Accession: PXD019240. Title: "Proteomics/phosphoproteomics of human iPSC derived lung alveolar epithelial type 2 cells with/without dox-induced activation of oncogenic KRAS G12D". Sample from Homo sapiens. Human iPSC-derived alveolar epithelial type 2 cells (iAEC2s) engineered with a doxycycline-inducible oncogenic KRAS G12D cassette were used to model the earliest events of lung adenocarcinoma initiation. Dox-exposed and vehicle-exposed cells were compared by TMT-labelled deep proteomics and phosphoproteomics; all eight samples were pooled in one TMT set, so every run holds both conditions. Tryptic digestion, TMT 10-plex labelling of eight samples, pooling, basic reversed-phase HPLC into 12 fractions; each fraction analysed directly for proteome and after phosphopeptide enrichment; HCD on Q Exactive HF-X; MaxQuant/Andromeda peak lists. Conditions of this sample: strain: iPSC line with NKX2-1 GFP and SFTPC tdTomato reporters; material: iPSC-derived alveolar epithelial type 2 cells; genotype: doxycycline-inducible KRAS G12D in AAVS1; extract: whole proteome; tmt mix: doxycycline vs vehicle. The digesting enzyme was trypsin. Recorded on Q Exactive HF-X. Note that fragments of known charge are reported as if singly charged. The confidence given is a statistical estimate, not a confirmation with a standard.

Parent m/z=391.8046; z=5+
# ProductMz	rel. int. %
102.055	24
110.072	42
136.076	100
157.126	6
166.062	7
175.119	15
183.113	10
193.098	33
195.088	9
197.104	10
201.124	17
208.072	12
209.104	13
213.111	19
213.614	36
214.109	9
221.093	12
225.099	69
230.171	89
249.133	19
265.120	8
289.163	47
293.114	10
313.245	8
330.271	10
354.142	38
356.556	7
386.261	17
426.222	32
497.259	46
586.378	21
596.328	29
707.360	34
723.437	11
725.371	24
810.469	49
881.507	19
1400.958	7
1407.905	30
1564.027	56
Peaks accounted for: 136.076 imm. Y; 230.171 tag ion; 225.099 b2; 810.469 b5; 289.163 y3; 497.259 y5; 110.072 imm. H; 354.142 b3; 213.614 y4++; 707.360 y7-H2O; 193.098 int. GY-CO; 426.222 y4; 596.328 y6; 725.371 y7; 102.055 imm. E; 586.378 int. EVK[+229.1629]; 249.133 y5++; 881.507 b6; 175.119 y1; 209.104 int. AH; 221.093 int. GY; 723.437 int. HEVK[+229.1629]; 293.114 int. YE; 197.104 a2; 195.088 int. HG; 265.120 int. YE-CO
Assignment: SHEVK[+229.1629]AEGYEVAHGGR (confidence 99%)
Chemical formula: C81[13C]4H132N25[15N]O27
Calculated mass: 1953.9860 Da
Precursor mass error: +0.3 ppm
Cleavages seen: 10 of 15
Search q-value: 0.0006
Source protein: Serine/threonine-protein phosphatase 5 (PPP5C, P53041)
Residues: 426-441
Species: Homo sapiens